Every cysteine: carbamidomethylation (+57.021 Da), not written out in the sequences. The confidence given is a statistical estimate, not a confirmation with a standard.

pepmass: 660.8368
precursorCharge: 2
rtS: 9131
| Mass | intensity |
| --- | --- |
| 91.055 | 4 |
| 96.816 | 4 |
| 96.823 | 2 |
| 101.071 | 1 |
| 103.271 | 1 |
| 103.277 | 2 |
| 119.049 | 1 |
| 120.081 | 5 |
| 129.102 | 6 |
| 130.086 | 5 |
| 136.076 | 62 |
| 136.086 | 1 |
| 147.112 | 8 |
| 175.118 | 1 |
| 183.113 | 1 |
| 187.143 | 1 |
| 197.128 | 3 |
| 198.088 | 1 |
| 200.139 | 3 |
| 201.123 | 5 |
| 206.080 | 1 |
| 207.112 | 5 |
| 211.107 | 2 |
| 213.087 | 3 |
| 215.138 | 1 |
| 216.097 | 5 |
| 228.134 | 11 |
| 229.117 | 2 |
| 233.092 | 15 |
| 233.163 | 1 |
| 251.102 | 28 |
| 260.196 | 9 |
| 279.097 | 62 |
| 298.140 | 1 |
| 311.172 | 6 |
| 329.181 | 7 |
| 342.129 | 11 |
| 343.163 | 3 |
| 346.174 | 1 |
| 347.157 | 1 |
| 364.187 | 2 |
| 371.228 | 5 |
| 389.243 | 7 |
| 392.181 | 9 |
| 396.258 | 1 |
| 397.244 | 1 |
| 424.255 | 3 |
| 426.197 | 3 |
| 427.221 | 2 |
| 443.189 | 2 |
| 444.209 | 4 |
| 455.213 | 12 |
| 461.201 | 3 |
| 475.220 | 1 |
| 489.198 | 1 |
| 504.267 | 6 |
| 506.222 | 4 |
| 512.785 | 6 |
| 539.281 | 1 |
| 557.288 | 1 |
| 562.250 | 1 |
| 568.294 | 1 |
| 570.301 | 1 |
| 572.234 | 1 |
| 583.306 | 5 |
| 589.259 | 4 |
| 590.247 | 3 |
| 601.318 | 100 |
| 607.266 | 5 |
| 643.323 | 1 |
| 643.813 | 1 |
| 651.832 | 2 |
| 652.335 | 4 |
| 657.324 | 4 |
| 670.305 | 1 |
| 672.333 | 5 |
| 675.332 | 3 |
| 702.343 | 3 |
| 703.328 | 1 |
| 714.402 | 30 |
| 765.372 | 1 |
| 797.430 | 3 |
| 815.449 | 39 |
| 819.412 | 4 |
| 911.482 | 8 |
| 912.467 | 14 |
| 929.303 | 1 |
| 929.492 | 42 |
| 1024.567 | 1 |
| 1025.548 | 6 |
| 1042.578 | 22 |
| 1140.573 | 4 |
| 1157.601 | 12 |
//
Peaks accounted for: y1 = 147.112 | y2 = 260.196 | y3 = 389.243 | y4 = 504.267 | y5 = 601.318 | y6 = 714.402 | y7 = 815.449 | y8 = 929.492 | y9 = 1042.578 | y10 = 1157.601 | b2 = 279.097 | b3 = 392.181 | b4 = 506.222 | b5 = 607.266 | y1-H2O = 129.102 | y1-NH3 = 130.086 | y3-H2O = 371.228 | y5-H2O = 583.306 | y8-H2O = 911.482 | y8-NH3 = 912.467 | y9-H2O = 1024.567 | y9-NH3 = 1025.548 | y9-H2O++ = 512.785 | y10-NH3 = 1140.573 | y10-H2O++ = 570.301 | b4-NH3 = 489.198 | b5-H2O = 589.259 | b5-NH3 = 590.247 | b6-H2O = 702.343 | b6-NH3 = 703.328 | a2 = 251.102 | a3 = 364.187 | parent-H2O++ = 651.832 | int. TL-CO = 187.143 | int. TL-H2O = 197.128 | int. NT-H2O = 198.088 | int. LN-CO = 200.139 | int. DL-CO = 201.123 | int. PD = 213.087 | int. TL = 215.138 | int. NT = 216.097 | int. LN = 228.134 | int. DL = 229.117 | int. LNT-H2O = 311.172 | int. LNT = 329.181 | int. PDE = 342.129 | int. DLN = 343.163 | int. TLPD = 427.221 | int. DLNT = 444.209 | int. LPDE = 455.213 | imm(Y) = 136.076
Sequence: YDLNTLPDELK, probability 99%
Mods: none | Backbone bonds with an ion: 10 of 10 | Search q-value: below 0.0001 | Observed mass: 1319.659 Da

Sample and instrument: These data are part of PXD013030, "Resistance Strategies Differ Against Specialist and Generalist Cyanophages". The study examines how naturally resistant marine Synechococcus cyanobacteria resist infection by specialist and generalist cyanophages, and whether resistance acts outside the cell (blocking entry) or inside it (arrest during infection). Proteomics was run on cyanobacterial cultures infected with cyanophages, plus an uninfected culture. Experimental condition: organism: Synechococcus; treatment: cyanophage infection. The digest was prepared with trypsin. Acquired on Q Exactive with HCD.